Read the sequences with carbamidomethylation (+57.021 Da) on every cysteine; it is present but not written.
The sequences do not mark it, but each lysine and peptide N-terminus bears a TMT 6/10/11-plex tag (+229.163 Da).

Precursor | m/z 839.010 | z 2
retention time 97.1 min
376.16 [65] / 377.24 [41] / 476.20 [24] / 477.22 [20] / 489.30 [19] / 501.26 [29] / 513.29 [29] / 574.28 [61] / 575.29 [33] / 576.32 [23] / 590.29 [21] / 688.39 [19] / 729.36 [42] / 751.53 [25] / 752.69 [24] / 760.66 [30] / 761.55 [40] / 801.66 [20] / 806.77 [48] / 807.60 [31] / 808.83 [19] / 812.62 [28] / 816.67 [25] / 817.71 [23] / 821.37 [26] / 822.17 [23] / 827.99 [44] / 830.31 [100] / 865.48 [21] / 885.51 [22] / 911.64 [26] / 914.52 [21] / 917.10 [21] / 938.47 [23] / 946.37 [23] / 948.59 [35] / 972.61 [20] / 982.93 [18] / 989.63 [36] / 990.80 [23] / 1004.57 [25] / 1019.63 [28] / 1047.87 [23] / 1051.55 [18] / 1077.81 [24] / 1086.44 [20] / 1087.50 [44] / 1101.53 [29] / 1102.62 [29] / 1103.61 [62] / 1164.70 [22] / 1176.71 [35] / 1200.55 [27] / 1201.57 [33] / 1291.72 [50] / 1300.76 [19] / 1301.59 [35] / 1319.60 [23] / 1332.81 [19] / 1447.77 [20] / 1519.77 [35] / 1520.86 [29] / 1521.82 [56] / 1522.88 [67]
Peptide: RDVEFLAQLK
Est. probability: 0.99
Lower-ranked matches: none in contention
Molecular formula: C71[13C]8H131N17[15N]2O20 | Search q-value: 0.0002 | Taxon: Homo sapiens | Precursor neutral mass: 1676.005 Da
Fragment assignments:
376.16 [65] = y1 / 377.24 [41] = unassigned / 476.20 [24] = unassigned / 477.22 [20] = unassigned / 489.30 [19] = y2 / 501.26 [29] = b2 / 513.29 [29] = unassigned / 574.28 [61] = unassigned / 575.29 [33] = unassigned / 576.32 [23] = unassigned / 590.29 [21] = unassigned / 688.39 [19] = y4 / 729.36 [42] = b4 / 751.53 [25] = unassigned / 752.69 [24] = unassigned / 760.66 [30] = unassigned / 761.55 [40] = unassigned / 801.66 [20] = y5 / 806.77 [48] = unassigned / 807.60 [31] = unassigned / 808.83 [19] = unassigned / 812.62 [28] = unassigned / 816.67 [25] = unassigned / 817.71 [23] = unassigned / 821.37 [26] = unassigned / 822.17 [23] = unassigned / 827.99 [44] = unassigned / 830.31 [100] = p-H2O²⁺ / 865.48 [21] = unassigned / 885.51 [22] = unassigned / 911.64 [26] = unassigned / 914.52 [21] = unassigned / 917.10 [21] = unassigned / 938.47 [23] = unassigned / 946.37 [23] = unassigned / 948.59 [35] = y6 / 972.61 [20] = unassigned / 982.93 [18] = unassigned / 989.63 [36] = b6 / 990.80 [23] = b6 M+1 / 1004.57 [25] = unassigned / 1019.63 [28] = unassigned / 1047.87 [23] = unassigned / 1051.55 [18] = unassigned / 1077.81 [24] = unassigned / 1086.44 [20] = unassigned / 1087.50 [44] = unassigned / 1101.53 [29] = unassigned / 1102.62 [29] = unassigned / 1103.61 [62] = unassigned / 1164.70 [22] = unassigned / 1176.71 [35] = y8 / 1200.55 [27] = unassigned / 1201.57 [33] = unassigned / 1291.72 [50] = y9 / 1300.76 [19] = unassigned / 1301.59 [35] = b9 / 1319.60 [23] = unassigned / 1332.81 [19] = unassigned / 1447.77 [20] = unassigned / 1519.77 [35] = unassigned / 1520.86 [29] = unassigned / 1521.82 [56] = unassigned / 1522.88 [67] = unassigned

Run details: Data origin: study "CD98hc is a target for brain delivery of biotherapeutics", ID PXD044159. Taxonomy: Homo sapiens. The protease here was trypsin. MS instrument: Orbitrap Fusion | fragmentation: CID. Fragment m/z values are accurate only to about 0.5.